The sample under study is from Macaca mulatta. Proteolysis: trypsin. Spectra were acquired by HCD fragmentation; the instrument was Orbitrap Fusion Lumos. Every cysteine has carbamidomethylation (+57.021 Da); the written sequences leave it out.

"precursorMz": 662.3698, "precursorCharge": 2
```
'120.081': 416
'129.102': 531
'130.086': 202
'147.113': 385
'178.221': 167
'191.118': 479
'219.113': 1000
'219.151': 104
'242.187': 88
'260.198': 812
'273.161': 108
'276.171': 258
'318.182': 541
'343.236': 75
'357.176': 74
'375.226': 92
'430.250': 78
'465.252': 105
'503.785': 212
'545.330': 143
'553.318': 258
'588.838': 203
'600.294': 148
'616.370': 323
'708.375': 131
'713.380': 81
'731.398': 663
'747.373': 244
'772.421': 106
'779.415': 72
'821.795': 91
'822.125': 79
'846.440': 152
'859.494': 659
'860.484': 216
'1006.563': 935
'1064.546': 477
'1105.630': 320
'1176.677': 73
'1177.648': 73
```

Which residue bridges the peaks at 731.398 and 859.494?
For a gap of 128.096, the match is lysine (K), with residue mass 128.095.

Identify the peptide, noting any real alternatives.
FAVFKDAGLDLK
How sure: 99%

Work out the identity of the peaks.
219.113 → b2
1006.563 → y9
260.198 → y2
731.398 → y7
859.494 → y8
318.182 → b3
129.102 → y1-H2O
191.118 → a2
1064.546 → b10
120.081 → immonium F
147.113 → y1
616.370 → y6
1105.630 → y10
276.171 → int(FK)
553.318 → y10(2+)
503.785 → y9(2+)
588.838 → y11(2+)
130.086 → y1-NH3
545.330 → y5
708.375 → b6
465.252 → b4
375.226 → y3
242.187 → y2-H2O
713.380 → y7-H2O
430.250 → y8(2+)
357.176 → int(DAGL)
1176.677 → y11
779.415 → b7

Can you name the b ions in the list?
b2, b3, b4, b6, b7 and b10.

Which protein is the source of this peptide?
Complement C3 (LOC714514, A0A5F7ZKP5), residues 726 to 737.

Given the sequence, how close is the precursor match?
Theory gives m/z 662.3690; the error is then +1.2 ppm.